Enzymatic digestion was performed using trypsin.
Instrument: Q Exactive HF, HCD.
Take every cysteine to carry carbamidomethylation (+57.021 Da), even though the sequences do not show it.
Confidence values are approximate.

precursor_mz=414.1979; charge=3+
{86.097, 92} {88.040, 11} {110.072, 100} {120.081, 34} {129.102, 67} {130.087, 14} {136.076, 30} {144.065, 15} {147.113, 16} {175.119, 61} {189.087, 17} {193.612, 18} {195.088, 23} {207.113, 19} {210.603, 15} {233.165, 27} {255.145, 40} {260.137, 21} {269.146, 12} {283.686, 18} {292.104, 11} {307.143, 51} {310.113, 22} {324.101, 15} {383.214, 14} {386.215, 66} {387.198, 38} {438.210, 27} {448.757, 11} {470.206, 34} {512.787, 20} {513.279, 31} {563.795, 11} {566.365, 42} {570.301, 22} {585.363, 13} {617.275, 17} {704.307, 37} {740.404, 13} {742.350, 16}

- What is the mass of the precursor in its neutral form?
  The m/z less the proton mass (1.00728), all multiplied by 3, is 1239.572 Da.

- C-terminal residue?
  Lysine (K)

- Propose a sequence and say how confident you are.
  - HGDKVSFYCK, firm, 99%

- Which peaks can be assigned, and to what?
  110.07 immonium H, 129.10 y1-H2O, 307.14 y2, 704.31 y5, 120.08 immonium F, 470.21 y3, 136.08 immonium Y, 438.21 b4, 195.09 b2, 310.11 b3, 260.14 b5-H2O(2+), 617.28 y4, 147.11 y1, 210.60 b4-H2O(2+), 130.09 y1-NH3, 269.15 b5(2+), 88.04 immonium D, 292.10 b3-H2O

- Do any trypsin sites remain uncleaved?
  The count is 1, after K4.

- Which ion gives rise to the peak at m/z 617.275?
  m/z 617.275 represents y4, namely the last 4 residues (FYCK), charge 1+.

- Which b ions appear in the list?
  b2, b3, b4 and b5.